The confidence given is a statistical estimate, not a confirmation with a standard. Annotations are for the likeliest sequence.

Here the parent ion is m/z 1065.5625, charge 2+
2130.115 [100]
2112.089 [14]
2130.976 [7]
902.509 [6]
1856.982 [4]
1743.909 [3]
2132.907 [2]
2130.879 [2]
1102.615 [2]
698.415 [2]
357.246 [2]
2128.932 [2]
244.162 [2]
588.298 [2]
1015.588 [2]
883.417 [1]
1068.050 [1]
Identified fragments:
mz,ion
244.16,y2 +PK
357.25,y3 +I
698.42,y6 +NVQ
902.51,y8 +GF
1015.59,y9 +I
1102.62,y10 +S
1743.91,y17
1856.98,y18 +L
588.30,b6
883.42,b10-NH3
2130.12,p
Peptide: SSVLNSGPSAQSIGFNVQIPK (confidence 90%)
Modified residues: none
Calculated monoisotopic mass: 2129.1117 Da
Precursor mass error: -0.6 ppm
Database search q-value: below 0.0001
Observed mass: 2129.110 Da

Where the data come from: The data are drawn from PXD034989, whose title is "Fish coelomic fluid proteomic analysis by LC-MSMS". Peptides were produced with trypsin as the protease. Measured on timsTOF Pro.